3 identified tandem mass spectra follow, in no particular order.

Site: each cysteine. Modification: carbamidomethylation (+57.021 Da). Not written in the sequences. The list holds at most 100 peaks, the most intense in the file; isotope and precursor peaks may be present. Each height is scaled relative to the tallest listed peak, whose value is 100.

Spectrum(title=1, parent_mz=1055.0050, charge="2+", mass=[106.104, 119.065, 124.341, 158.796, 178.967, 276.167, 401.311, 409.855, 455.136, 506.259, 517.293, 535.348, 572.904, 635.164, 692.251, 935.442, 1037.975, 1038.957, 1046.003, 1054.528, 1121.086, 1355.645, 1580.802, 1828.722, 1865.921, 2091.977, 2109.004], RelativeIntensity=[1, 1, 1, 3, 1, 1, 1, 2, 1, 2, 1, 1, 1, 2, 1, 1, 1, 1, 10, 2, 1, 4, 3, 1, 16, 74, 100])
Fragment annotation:
mz,ion
276.167,y2+ +TR
506.259,y4+ +TE
935.442,y8+
1355.645,y12+
1580.802,y14+ +PK
1865.921,y17+ +GPM
1046.003,precursor-H2O++
2109.004,precursor+
Match: QDGPMPKPHSVSLNDTETR
Estimated probability: 90%

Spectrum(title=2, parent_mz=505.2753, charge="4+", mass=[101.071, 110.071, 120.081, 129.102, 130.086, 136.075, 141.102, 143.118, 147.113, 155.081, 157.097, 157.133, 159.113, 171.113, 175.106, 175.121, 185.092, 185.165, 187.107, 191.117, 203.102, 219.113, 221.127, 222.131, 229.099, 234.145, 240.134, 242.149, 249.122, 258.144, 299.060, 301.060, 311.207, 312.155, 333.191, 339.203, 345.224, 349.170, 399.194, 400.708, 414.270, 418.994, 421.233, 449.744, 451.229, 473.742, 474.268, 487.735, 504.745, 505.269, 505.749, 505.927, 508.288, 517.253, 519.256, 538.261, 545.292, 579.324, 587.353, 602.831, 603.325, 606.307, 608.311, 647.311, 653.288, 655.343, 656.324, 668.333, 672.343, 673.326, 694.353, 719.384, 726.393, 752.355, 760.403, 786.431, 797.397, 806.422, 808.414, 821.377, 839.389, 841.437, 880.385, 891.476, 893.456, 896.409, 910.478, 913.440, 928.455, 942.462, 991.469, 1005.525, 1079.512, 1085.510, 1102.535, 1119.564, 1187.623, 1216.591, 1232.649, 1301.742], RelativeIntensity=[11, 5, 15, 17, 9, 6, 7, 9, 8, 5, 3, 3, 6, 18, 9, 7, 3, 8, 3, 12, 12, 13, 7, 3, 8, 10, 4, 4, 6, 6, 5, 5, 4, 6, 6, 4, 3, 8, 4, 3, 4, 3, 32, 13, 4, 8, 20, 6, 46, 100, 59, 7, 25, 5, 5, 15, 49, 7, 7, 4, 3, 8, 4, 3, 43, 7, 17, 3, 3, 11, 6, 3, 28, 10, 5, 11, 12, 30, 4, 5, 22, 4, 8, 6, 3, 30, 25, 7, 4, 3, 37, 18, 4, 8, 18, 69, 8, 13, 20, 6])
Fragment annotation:
mz,ion
147.113,y1+ +K
234.145,y2+ +S
349.170,y3+ +D
545.292,y5+ +PV
786.431,y7+ +LQ
891.476,b8+
1005.525,b9+ +N
1119.564,b10+ +N
1232.649,b11+ +I
129.102,y1-H2O+
130.086,y1-NH3+
655.343,y6-H2O+
656.324,y6-NH3+
760.403,b7-NH3+
1102.535,b10-NH3+
608.311,b11-NH3++
312.155,internal PVD
339.203,internal LQP
101.071,imm. Q
110.071,imm. H
Match: KHNLGINNNNILQPVDSK
Estimated probability: 90%

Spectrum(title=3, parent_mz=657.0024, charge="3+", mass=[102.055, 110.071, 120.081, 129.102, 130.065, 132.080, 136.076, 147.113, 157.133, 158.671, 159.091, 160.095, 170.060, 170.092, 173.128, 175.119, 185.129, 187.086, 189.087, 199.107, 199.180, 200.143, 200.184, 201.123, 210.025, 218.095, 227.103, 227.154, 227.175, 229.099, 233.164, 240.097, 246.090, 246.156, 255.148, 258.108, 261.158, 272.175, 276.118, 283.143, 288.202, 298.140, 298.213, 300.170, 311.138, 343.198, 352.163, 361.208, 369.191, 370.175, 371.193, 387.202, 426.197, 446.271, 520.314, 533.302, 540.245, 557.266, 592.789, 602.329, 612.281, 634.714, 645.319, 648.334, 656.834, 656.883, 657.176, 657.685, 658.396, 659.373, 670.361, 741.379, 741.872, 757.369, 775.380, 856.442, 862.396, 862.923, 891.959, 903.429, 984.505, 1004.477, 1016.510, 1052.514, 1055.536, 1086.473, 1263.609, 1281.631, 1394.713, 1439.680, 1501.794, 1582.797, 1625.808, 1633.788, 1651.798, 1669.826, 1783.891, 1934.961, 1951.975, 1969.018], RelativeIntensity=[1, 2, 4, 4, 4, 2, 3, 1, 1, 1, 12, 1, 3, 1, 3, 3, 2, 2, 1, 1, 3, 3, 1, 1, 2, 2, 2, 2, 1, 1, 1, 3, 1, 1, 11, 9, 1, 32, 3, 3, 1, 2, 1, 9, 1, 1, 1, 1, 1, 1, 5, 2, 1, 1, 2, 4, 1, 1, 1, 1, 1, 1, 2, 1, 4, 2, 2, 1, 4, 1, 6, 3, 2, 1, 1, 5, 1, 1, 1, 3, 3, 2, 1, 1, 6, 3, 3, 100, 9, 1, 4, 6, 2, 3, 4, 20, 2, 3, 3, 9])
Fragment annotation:
mz,ion
175.119,y1+ +R
246.156,y2+ +A
446.271,y4+ +SL
533.302,y5+ +S
670.361,y6+ +H
856.442,y7+ +W
984.505,y8+ +Q
1055.536,y9+ +A
592.789,y10++ +E
1281.631,y11+ +P
1394.713,y12+ +I
741.379,y13++ +S
1582.797,y14+ +T
1669.826,y15+ +S
891.959,y16++ +L
300.170,b2+ +WL
387.202,b3+ +S
369.191,b3-H2O+
557.266,b5-H2O+
272.175,a2+
157.133,internal LA-CO
173.128,internal LS-CO
185.129,internal LA
189.087,internal ST
199.107,internal PE-CO
201.123,internal LS
227.103,internal PE
258.108,internal STS-H2O
276.118,internal STS
298.140,internal PEA
426.197,internal PEAQ
612.281,internal PEAQW
102.055,imm. E
110.071,imm. H
159.091,imm. W
160.095,imm. W M+1
Match: WLSTSIPEAQWHSSLAR
Estimated probability: 99%

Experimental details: This sample is of Homo sapiens origin. DSP-crosslinked HCT116 lysates; antibody pull-down on protein G magnetic beads, on-column trypsin digestion, C18 StageTips; 50 cm PepMap column, 140 min gradient, Q Exactive Plus, data-dependent top-10 HCD; MaxQuant/Andromeda peak lists. Digestion of the proteins employed trypsin. Acquisition was done on Q Exactive Plus. Fragment m/z values are singly charged equivalents where a charge could be assigned, and as recorded otherwise.